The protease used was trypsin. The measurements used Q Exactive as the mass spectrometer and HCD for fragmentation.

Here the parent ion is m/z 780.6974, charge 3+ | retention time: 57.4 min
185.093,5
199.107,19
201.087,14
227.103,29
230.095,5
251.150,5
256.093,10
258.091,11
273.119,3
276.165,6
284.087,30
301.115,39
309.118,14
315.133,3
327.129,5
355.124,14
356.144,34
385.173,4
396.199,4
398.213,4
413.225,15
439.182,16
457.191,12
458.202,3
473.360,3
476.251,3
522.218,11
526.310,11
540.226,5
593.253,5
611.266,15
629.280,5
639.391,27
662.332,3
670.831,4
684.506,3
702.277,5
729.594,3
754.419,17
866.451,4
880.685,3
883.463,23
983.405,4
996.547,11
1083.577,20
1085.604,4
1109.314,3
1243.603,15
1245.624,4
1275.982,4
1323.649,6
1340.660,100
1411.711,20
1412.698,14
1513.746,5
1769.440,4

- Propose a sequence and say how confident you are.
  GNEAPEETTAPC(+57.02)SLEDLLHTR
Probability correct: 99%

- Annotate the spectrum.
  * 199.107 = PE-28 internal
* 201.087 = EA internal
* 227.103 = PE internal
* 230.095 = PC(+57.02)-28 internal
* 251.150 = LH internal
* 258.091 = PC(+57.02) internal
* 273.119 = a3
* 276.165 = y2
* 284.087 = b3-17
* 301.115 = b3
* 355.124 = b4-17
* 356.144 = PEE internal
* 396.199 = y3-17
* 413.225 = y3
* 457.191 = PEET internal
* 458.202 = PC(+57.02)SL internal
* 526.310 = y4
* 629.280 = PEETTA internal
* 639.391 = y5
* 670.831 = y11(2+)
* 702.277 = PC(+57.02)SLED internal
* 754.419 = y6
* 883.463 = y7
* 983.405 = b10-17
* 996.547 = y8
* 1083.577 = y9
* 1243.603 = y10
* 1323.649 = y11-17
* 1340.660 = y11
* 1411.711 = y12